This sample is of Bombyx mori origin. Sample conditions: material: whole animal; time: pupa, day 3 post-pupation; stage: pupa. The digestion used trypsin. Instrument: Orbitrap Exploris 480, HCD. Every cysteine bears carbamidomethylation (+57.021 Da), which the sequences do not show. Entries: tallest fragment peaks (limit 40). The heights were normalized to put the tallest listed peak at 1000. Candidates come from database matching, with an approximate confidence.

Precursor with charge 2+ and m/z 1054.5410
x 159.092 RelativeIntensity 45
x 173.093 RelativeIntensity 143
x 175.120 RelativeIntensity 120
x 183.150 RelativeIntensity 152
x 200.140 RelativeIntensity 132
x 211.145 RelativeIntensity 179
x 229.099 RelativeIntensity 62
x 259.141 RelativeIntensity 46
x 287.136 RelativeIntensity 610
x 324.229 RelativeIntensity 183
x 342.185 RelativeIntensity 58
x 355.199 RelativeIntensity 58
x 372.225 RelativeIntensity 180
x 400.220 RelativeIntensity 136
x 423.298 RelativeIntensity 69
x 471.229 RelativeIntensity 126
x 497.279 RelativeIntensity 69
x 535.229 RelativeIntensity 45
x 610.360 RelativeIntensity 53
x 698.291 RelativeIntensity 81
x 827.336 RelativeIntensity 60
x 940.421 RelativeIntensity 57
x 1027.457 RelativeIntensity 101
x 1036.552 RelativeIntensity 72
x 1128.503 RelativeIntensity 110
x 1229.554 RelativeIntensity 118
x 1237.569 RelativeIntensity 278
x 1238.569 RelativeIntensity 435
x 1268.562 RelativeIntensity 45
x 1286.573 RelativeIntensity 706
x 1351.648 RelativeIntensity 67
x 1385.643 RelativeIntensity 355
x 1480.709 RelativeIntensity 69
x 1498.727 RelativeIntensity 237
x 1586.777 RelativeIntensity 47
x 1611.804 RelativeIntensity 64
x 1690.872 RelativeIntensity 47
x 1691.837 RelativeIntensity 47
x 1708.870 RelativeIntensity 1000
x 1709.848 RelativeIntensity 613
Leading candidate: TANIPILVGTTSLEYACER (prob. 99%)
Modifications: only the fixed ones
Calculated mass: 2107.0620 Da
Precursor mass error: +2.6 ppm
Matched intensity: 71%
Bonds covered: 15 of 18
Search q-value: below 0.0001
Observed mass: 2107.067 Da
Order taken from the database: T1-A2, A16-E18
Fragment matches: b2 173.093; y1 175.120; internal IP-CO 183.150; internal IP 211.145; a3 259.141; b3 287.136; internal IPI 324.229; a4 372.225; b4 400.220; internal PILV 423.298; b5 497.279; y4 535.229; b6 610.360; y5 698.291; y6 827.336; y7 940.421; y8 1027.457; y9 1128.503; y10 1229.554; y11-H2O 1268.562; y11 1286.573; y12 1385.643; y13-H2O 1480.709; y13 1498.727; y14 1611.804; y15-NH3 1691.837; y15 1708.870